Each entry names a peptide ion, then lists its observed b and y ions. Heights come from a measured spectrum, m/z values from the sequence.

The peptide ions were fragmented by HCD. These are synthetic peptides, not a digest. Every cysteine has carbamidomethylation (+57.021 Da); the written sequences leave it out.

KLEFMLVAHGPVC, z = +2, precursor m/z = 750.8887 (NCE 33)
pk 179.048 100 y1 / pk 242.186 25 b2 / pk 278.117 13 y2 / pk 371.229 25 b3 / pk 375.170 44 y3
pk 432.191 71 y4 / pk 518.297 10 b4 / pk 535.297 8 b9++ / pk 563.807 28 b10++ / pk 569.250 71 y5
pk 612.334 10 b11++ / pk 640.287 41 y6 / pk 649.338 13 b5 / pk 661.868 18 b12++ / pk 739.356 21 y7
pk 762.422 11 b6 / pk 852.440 22 y8 / pk 861.490 10 b7 / pk 932.527 16 b8 / pk 983.480 19 y9
pk 1069.586 12 b9 / pk 1126.608 9 b10 / pk 1130.549 18 y10 / pk 1259.591 20 y11 / pk 1322.729 2 b12
pk 1372.675 8 y12

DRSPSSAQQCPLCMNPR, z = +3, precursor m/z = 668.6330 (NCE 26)
pk 175.119 5 y1 / pk 272.135 2 b2 / pk 272.172 12 y2 / pk 351.164 8 b7++ / pk 359.167 2 b3
pk 386.215 7 y3 / pk 415.194 17 b8++ / pk 444.215 39 y7++ / pk 479.223 27 b9++ / pk 517.255 8 y4
pk 524.230 17 y8++ / pk 543.252 6 b5 / pk 559.238 29 b10++ / pk 588.260 3 y9++ / pk 630.284 12 b6
pk 677.286 19 y5 / pk 701.321 23 b7 / pk 744.322 2 b13++ / pk 790.370 6 y6 / pk 829.380 32 b8
pk 866.864 2 b15++ / pk 866.882 2 y15++ / pk 887.423 100 y7 / pk 957.438 21 b9 / pk 1047.453 27 y8
pk 1117.469 16 b10 / pk 1175.512 10 y9

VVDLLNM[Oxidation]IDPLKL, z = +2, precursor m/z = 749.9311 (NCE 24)
pk 132.102 1 y1 / pk 199.144 55 b2 / pk 260.197 57 y2 / pk 314.171 67 b3 / pk 373.281 4 y3
pk 427.255 45 b4 / pk 470.334 100 y4 / pk 480.265 1 y8++ / pk 536.807 5 y9++ / pk 540.339 28 b5
pk 585.361 36 y5 / pk 593.349 7 y10++ / pk 650.863 11 y11++ / pk 654.382 8 b6 / pk 684.384 11 b12++
pk 698.445 13 y6 / pk 801.417 14 b7 / pk 845.480 13 y7 / pk 914.502 16 b8 / pk 959.523 68 y8
pk 1029.529 36 b9 / pk 1072.607 40 y9 / pk 1126.581 4 b10 / pk 1185.691 14 y10 / pk 1239.665 32 b11
pk 1300.718 63 y11 / pk 1367.760 1 b12 / pk 1399.786 3 y12

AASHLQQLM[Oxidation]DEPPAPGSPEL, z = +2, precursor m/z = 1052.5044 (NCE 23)
pk 358.197 37 y3 / pk 599.304 100 y6 / pk 608.315 4 b6 / pk 736.374 7 b7 / pk 767.393 4 y8
pk 849.458 6 b8 / pk 864.446 43 y9 / pk 873.909 8 b17++ / pk 986.957 7 b19++ / pk 996.493 4 b9
pk 1111.520 10 b10 / pk 1240.563 66 b11 / pk 1337.615 5 b12 / pk 1505.705 86 b14 / pk 1746.812 22 b17

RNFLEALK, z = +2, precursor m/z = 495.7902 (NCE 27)
pk 147.113 77 y1 / pk 260.197 30 y2 / pk 266.156 2 b4++ / pk 271.151 1 b2 / pk 330.677 8 b5++
pk 331.234 29 y3 / pk 366.195 10 b6++ / pk 418.220 3 b3 / pk 422.737 2 b7++ / pk 460.277 4 y4
pk 531.304 10 b4 / pk 573.361 1 y5 / pk 660.346 62 b5 / pk 720.429 1 y6 / pk 731.383 100 b6
pk 834.472 3 y7 / pk 844.468 99 b7